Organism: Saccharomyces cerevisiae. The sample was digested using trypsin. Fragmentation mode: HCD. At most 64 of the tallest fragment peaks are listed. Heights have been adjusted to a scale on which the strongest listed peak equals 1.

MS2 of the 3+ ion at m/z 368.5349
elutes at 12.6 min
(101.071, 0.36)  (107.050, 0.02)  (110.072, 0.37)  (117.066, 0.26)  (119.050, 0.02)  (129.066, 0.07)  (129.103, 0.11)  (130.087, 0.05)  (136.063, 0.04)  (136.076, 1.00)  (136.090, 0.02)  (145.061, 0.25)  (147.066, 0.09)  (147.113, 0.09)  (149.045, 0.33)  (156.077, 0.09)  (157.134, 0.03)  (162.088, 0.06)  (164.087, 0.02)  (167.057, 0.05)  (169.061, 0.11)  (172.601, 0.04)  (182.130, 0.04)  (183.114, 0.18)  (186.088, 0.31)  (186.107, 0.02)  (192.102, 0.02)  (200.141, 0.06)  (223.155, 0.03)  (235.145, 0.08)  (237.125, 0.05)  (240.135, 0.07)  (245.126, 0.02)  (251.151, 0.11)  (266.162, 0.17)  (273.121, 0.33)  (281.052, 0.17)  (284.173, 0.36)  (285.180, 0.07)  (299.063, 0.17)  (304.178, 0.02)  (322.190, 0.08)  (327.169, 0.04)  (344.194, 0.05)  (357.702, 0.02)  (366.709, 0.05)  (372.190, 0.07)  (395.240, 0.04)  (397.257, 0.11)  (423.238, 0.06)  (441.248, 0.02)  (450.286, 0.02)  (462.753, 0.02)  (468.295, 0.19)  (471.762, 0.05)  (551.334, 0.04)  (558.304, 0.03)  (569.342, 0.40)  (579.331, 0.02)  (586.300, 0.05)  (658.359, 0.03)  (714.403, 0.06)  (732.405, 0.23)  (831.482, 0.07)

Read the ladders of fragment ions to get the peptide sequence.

Precursor neutral mass is 1102.583 Da (m/z 368.5349, charge state 3+).

Series: y; read from: C-terminus; start: water plus a proton (19.018):
y1 147.113: +128.095 = K
y2 284.173: +137.060 = H
y3 397.257: +113.084 = L/I
y4 468.295: +71.038 = A
y5 569.342: +101.047 = T
y6 732.405: +163.063 = Y
y7 831.482: +99.077 = V
MH+ - last y ion: 272.11 = residues left unassigned

The b-ion series, read from the N-terminus, with a start of 1.007 (one proton):
b2 145.061: +144.054 = perhaps G + S (order unknown)
b3 273.121: +128.060 = Q
b4 372.190: +99.069 = V

So far the sequence reads {144.054}QVYTALHK, with masses in place of the unread parts. L stands for leucine or isoleucine, which have the same mass.

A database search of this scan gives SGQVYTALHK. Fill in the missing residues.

The gap of 144.054 is SG, calculated 144.053.
Whole peptide: calculated 1102.577 Da, measured 1102.583.

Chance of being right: 99%
Assigned peaks: immonium Q (101.071), immonium H (110.072), a2 (117.066), y1-18 (129.103), y1-17 (130.087), immonium Y (136.076), b2 (145.061), y1 (147.113), internal GQ (186.088), internal LH-28 (223.155), a3 (245.126), internal LH (251.151), y2-18 (266.162), b3 (273.121), y2 (284.173), internal ALH (322.190), a4 (344.194), y6-18^2 (357.702), y6^2 (366.709), b4 (372.190), y3 (397.257), internal TALH (423.238), y4-18 (450.286), y4 (468.295), y8-17^2 (471.762), y5-18 (551.334), y5 (569.342), y6-18 (714.403), y6 (732.405), y7 (831.482)